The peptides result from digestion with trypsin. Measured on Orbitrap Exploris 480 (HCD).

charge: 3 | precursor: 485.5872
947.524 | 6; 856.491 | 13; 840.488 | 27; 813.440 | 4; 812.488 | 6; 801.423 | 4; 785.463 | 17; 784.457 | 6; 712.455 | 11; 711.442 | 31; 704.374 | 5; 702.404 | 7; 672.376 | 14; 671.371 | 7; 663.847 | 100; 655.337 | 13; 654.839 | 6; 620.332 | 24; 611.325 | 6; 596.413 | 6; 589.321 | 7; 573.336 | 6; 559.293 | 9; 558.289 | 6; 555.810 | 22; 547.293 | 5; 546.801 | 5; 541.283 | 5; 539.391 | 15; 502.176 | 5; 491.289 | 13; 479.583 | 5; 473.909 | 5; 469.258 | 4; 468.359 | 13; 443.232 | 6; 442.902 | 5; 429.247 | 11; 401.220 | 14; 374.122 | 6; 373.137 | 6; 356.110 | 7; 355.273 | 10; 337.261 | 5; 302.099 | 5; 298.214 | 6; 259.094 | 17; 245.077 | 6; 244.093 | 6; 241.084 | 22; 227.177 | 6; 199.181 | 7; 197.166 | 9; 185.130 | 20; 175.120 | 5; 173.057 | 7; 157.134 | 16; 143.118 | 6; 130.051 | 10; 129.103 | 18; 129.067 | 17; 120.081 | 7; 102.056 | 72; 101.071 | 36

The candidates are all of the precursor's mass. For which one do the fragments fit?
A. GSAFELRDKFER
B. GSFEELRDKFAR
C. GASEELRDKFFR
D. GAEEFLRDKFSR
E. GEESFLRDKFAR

C, sequence GASEELRDKFFR.

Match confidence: very high, 99%
Assigned peaks:
* 101.071 = a2
* 102.056 = immonium E
* 120.081 = immonium F
* 129.067 = b2
* 175.120 = y1
* 442.902 = y10 3+
* 469.258 = y3
* 479.583 = p-H2O 3+
* 491.289 = y7 2+
* 546.801 = y8-H2O 2+
* 547.293 = y8-NH3 2+
* 555.810 = y8 2+
* 611.325 = y9-H2O 2+
* 620.332 = y9 2+
* 654.839 = y10-H2O 2+
* 655.337 = y10-NH3 2+
* 663.847 = y10 2+
Likely interfering peptide: LALLEPNAK, charge 2, m/z 484.80; its peaks: b2 185.130, b3 298.214, y4 429.247, y5 558.289, y7 784.457